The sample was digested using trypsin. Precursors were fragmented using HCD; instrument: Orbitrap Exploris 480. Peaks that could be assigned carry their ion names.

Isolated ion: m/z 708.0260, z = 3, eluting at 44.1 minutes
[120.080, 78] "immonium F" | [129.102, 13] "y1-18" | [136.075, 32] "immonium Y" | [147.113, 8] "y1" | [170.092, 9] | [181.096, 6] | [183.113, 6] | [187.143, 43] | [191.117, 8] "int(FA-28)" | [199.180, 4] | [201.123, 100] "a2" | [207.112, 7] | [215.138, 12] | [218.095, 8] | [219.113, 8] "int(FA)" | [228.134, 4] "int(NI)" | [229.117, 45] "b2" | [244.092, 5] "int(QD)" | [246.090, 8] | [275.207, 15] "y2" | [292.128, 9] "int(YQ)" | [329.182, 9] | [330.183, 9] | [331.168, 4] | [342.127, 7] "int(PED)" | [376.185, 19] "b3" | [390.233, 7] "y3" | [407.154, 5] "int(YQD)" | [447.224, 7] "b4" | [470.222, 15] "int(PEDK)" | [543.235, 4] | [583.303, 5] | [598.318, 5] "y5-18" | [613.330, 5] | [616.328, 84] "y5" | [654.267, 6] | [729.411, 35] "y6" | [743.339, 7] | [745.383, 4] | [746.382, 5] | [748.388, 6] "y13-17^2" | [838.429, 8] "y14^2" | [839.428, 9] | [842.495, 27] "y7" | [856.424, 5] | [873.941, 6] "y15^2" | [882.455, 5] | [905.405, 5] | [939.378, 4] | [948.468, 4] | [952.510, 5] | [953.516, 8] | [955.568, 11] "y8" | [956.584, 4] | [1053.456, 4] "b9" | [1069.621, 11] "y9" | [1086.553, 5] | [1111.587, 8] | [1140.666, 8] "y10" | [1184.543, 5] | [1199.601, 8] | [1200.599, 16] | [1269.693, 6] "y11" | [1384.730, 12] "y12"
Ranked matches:
1) DLFAYQDEANIILPEDKK: 0.99
PTMs: none
Neutral mass: 2121.056 Da
Order not fixed by the main ion series: D1-L2, Y5-Q6, P14-E15